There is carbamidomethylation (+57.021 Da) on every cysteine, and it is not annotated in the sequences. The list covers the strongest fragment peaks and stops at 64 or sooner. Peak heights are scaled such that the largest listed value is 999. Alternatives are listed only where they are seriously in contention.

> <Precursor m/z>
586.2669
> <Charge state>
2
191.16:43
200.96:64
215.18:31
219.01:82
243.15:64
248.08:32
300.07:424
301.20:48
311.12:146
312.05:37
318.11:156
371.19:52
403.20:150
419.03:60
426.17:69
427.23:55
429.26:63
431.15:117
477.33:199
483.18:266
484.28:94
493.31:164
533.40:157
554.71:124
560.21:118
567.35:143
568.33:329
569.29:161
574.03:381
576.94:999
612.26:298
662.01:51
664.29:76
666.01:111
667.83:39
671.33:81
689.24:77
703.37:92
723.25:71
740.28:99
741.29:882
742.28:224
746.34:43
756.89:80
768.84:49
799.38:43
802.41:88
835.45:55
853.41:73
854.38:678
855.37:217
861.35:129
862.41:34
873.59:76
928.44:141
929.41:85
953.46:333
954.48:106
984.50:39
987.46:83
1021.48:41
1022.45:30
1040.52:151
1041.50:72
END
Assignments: y2 +CK[Label:2H(4)] = 311.12; y3 +D = 426.17; y4 +G = 483.18; y5 +E = 612.26; y6 +E = 741.29; y6^2 = 371.19; y7 +I = 854.38; y8 +V = 953.46; y8^2 = 477.33; y9 +S = 1040.52; b2 +MS = 219.01; b3 +V = 318.11; b4 +I = 431.15; b5 +E = 560.21; b6 +E = 689.24; b7 +G = 746.34; b8 +D = 861.35; b9 +C = 1021.48; y6-H2O = 723.25; b2-H2O = 200.96; b3-H2O = 300.07; b6-H2O = 671.33; a2 = 191.16; a4 = 403.20; p-H2O^2 = 576.94; y4+i = 484.28; y6+i = 742.28; y7+i = 855.37; b8+i = 862.41; y8+i = 954.48; y9+i = 1041.50
Call: MSVIEEGDCK[Label:2H(4)]
Conf.: confident, 99%
Mods: a SILAC label on K10
Calculated monoisotopic mass: 1170.5199 Da
Matched intensity: 67%
Bond coverage: 9 of 9
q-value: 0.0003
From protein: Glycogen phosphorylase, brain form (PYGB, P11216)
Precursor neutral mass: 1170.519 Da
Residues whose order the peaks leave open: none

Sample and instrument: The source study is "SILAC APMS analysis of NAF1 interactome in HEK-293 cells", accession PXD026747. In terms of species, the sample is from Homo sapiens. Conditions of this sample: strain: Flp-In T-REx 293; material: cells; time: 3 h induction. Enzymatic digestion was performed using trypsin. Tandem mass spectra were obtained on LTQ Orbitrap Elite. Fragments were measured at unit resolution, so match them within 0.5 m/z.